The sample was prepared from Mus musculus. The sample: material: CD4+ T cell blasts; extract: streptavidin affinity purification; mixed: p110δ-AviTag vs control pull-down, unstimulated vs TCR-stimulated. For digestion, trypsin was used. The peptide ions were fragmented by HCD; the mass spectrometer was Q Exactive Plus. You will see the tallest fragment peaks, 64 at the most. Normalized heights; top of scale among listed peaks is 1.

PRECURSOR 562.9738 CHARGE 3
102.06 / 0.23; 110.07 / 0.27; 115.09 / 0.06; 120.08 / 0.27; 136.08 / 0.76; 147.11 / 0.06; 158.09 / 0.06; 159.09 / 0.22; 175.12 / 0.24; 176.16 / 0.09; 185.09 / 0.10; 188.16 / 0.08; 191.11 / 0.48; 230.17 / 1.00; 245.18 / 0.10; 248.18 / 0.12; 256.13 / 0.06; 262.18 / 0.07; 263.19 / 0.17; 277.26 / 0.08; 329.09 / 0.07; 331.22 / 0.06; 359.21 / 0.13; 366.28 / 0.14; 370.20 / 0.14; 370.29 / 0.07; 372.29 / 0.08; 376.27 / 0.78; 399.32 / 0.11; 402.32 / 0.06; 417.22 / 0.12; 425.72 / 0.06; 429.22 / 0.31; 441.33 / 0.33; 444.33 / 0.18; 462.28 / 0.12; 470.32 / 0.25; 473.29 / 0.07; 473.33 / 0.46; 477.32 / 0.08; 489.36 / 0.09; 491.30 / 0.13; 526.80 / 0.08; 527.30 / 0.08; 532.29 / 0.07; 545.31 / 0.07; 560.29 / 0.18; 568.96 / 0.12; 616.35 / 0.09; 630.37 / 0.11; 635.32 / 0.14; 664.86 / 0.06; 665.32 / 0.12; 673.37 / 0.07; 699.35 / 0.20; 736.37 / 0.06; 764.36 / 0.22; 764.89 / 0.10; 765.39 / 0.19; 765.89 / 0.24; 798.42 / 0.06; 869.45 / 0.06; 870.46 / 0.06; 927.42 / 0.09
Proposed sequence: (+229.16)-EFEEYIRDK(+229.16) (99%)
Mods: a TMT 6/10/11-plex tag on the N-terminus and a TMT 6/10/11-plex tag on K9
Elemental formula: C71[13C]8H121N15[15N]2O23
Calculated mass: 1685.9030 Da
Precursor error: -2.0 ppm
Bond coverage: 6 of 8
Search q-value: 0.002
Protein: Transcription elongation regulator 1 (Tcerg1, Q8CGF7)
Protein's organism: Mus musculus
Observed mass: 1685.900 Da
Peak annotations: imm E = 102.06, imm F = 120.08, imm Y = 136.08, intact tag = 230.17, a1 = 331.22, b1 = 359.21, y1 = 376.27, y5 2+ = 462.28, y2-H2O = 473.29, y2 = 491.30, y6 2+ = 526.80, y6 2+ 13C = 527.30, y3-NH3 = 630.37, b3 = 635.32, y8 2+ = 664.86, a4 = 736.37, b4 = 764.36, b5 = 927.42